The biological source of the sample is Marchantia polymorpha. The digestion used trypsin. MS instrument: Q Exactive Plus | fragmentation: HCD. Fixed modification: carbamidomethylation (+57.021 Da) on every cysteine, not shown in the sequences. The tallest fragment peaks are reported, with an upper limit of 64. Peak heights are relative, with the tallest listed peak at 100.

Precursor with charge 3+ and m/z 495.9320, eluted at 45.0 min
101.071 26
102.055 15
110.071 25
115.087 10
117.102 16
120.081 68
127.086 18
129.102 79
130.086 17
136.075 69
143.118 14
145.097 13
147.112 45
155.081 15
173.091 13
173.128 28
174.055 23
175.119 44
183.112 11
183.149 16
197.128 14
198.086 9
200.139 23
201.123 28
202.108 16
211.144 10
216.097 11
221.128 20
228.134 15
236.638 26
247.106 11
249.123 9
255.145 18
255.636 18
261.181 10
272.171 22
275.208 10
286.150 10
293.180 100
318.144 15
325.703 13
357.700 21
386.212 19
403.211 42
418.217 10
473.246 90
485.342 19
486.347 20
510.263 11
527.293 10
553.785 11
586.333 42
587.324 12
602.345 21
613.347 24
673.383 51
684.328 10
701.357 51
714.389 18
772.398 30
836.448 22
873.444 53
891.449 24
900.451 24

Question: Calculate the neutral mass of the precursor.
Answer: The m/z less the proton mass (1.00728), all multiplied by 3, is 1484.774 Da.

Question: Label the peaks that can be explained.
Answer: 120.081 (b(2)-NH3++); 175.119 (y(1)); 202.108 (b(3)++); 255.145 (y(2)-NH3); 272.171 (y(2)); 357.700 (b(6)++); 386.212 (y(3)); 403.211 (b(3)); 473.246 (y(4)); 586.333 (y(5)); 613.347 (b(5)); 684.328 (y(6)-NH3); 701.357 (y(6)); 714.389 (b(6)); 772.398 (y(7)); 873.444 (y(8)); 900.451 (b(8))

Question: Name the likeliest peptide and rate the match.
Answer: VRM(+15.99)PITADLSNPR
P(correct): 99%

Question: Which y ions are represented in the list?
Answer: y1, y2, y3, y4, y5, y6, y7 and y8.